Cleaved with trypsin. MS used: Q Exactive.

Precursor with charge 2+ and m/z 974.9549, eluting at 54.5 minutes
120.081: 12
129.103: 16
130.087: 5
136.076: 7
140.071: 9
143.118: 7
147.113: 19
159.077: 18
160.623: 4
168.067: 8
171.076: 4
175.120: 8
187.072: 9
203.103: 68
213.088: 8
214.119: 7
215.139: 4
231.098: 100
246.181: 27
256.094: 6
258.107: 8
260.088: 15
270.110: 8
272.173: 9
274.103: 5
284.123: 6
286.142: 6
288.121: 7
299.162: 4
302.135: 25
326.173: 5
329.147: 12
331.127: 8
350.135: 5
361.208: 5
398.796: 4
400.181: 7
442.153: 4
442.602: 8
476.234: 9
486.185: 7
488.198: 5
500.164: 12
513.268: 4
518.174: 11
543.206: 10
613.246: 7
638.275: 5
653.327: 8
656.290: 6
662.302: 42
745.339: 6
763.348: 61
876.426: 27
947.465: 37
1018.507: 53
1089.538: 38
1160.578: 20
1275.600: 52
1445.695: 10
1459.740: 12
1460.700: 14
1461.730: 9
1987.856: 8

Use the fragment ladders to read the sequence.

Precursor record: m/z 974.9549 | charge 2+ | neutral mass 1947.895 Da.

Starting from water plus a proton (19.018), the y series reads from the C-terminus:
y1 147.113: +128.095 = K
y2 246.181: +99.068 = V
y3 361.208: +115.027 = D
y4 476.234: +115.026 = D
y(n) 662.302: +186.068 = a gap that fits W, or A + D, or E + G (order open)
y(n) 763.348: +101.046 = T
y(n) 876.426: +113.078 = L/I
y(n) 947.465: +71.039 = A
y(n) 1018.507: +71.042 = A
y(n) 1089.538: +71.031 = A
y(n) 1160.578: +71.040 = A
y(n) 1275.600: +115.022 = D
y(n) 1445.695: +170.095 = a gap that fits A + V, or G + L/I (order open)
Step from the last y ion to MH+: 503.21 = residues not identified by this step

Beginning at a proton (1.007), read the b ions from the N-terminus:
b2 231.098: +230.091 = a gap that fits E + T, or M + V (order open)
b3 302.135: +71.037 = A

b 302.135 plus y 1445.695 differs from the neutral mass plus two protons by 202.08 = a gap that fits A + M, or T + T (order open)

So far the sequence reads <gap 230.091>A<gap 202.08><gap 170.095>DAAAALT<gap 186.068>DDVK, with masses in place of the unread parts. I and L are not distinguished.

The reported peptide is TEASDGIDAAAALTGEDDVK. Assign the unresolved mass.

The gap of 230.091 is TE, calculated 230.090.
The gap of 202.08 is SD, calculated 202.059.
The gap of 170.095 is GI, calculated 170.106.
The gap of 186.068 is GE, calculated 186.064.
Its calculated mass is 1947.891 Da, and the precursor gives 1947.895.

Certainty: confident, 99%
Fragment assignments:
y1-H2O: 129.103
y1-NH3: 130.087
y1: 147.113
internal-AS: 159.077
internal-DA: 187.072
a2: 203.103
b2-H2O: 213.088
internal-AAA: 214.119
internal-LT: 215.139
b2: 231.098
y2: 246.181
internal-ASD-H2O: 256.094
internal-DAA: 258.107
internal-SDG: 260.088
internal-EAS-H2O: 270.110
internal-ASD: 274.103
b3-H2O: 284.123
internal-DGI: 286.142
internal-EAS: 288.121
b3: 302.135
internal-DAAA: 329.147
internal-ASDG: 331.127
y3: 361.208
y4: 476.234
b5-H2O: 486.185
b6-H2O: 543.206
b7-H2O: 656.290
y6: 662.302
y7-H2O: 745.339
y7: 763.348
y8: 876.426
y9: 947.465
y10: 1018.507
y11: 1089.538
y12: 1160.578
y13: 1275.600
y15: 1445.695